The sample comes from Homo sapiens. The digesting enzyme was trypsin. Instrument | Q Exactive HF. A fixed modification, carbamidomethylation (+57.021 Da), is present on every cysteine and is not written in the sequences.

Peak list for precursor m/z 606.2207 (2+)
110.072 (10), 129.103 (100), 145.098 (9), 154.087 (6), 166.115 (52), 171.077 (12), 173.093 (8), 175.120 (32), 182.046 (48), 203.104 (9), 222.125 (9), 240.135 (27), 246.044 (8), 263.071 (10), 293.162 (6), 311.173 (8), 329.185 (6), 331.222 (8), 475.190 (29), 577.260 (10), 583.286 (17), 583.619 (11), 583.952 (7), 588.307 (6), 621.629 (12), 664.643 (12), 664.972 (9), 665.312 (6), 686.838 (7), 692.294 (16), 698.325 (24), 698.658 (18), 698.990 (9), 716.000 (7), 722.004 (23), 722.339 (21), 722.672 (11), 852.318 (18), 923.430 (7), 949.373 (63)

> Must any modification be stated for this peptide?
Yes, list oxidation on M2.

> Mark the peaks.
175.120: y1 +R | 577.260: y5 | 692.294: y6 +D | 852.318: y7 +C | 949.373: y8 +P | 475.190: y8(2+) | 263.071: b2 +DM[Oxidation]

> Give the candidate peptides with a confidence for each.
DM[Oxidation]PCDEESGR
Probability: 99%